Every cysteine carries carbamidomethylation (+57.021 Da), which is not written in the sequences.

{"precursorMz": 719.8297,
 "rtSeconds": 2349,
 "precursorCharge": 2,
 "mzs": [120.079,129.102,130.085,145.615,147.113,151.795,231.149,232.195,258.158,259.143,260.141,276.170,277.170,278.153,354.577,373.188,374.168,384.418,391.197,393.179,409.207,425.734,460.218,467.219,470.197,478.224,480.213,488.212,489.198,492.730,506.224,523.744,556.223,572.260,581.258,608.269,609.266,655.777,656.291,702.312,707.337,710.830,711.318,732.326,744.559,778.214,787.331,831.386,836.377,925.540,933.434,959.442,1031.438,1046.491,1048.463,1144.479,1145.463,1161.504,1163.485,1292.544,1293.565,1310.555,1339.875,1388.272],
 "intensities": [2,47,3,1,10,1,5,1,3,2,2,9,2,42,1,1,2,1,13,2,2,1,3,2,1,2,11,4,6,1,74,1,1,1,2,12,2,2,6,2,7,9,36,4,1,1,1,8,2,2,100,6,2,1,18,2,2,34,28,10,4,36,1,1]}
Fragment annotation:
  147.113 y1+ +K
  278.153 y2+ +M
  393.179 y3+ +D
  480.213 y4+ +S
  608.269 y5+ +Q
  707.337 y6+ +V
  836.377 y7+ +E
  933.434 y8+ +P
  467.219 y8++
  1048.463 y9+ +D
  1163.485 y10+ +D
  1310.555 y11+ +F
  655.777 y11++
  276.170 b2+ +KF
  391.197 b3+ +D
  506.224 b4+ +D
  831.386 b7+ +PEV
  959.442 b8+ +Q
  523.744 b9++ +S
  1161.504 b10+ +D
  581.258 b10++
  1292.544 b11+ +M
  129.102 y1-H2O+
  130.085 y1-NH3+
  260.141 y2-H2O+
  1031.438 y9-NH3+
  258.158 b2-H2O+
  259.143 b2-NH3+
  373.188 b3-H2O+
  374.168 b3-NH3+
  488.212 b4-H2O+
  489.198 b4-NH3+
  1144.479 b10-NH3+
  710.830 precursor-H2O++
  711.318 precursor-NH3++
  656.291 PEVQSD internal
  120.079 F immonium
Best hit: KFDDPEVQSDMK
Est. probability: 99%
Alternatives: none found
PTMs: none; Calculated mass: 1437.6446 Da; Backbone bonds with an ion: 11 of 11; Taxon: Schizosaccharomyces pombe; Measured neutral mass: 1437.645 Da; Residues whose order the peaks leave open: none

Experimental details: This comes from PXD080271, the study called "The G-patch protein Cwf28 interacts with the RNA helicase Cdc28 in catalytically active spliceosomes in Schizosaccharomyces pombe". Sample origin: Schizosaccharomyces pombe. The study asks which proteins associate with the essential fission yeast G-patch protein Cwf28, to place it within the spliceosome. Native Cwf28-containing complexes were isolated by tandem affinity purification from a TAP-tagged strain and identified by LC-MS/MS. Two biological replicates were each measured in technical duplicate, with no control pulldown. The sample: strain: h- cwf28-TAP::KanMX4; genotype: Cwf28 C-terminally TAP-tagged; material: tandem affinity purification eluate from cells; treatment: bait: Cwf28-TAP; medium: YE + 5S, 32 °C; extract: tandem affinity purification, tryptic digest. Proteolysis: trypsin. MS2 spectra: HCD, acquired on LTQ Orbitrap Elite.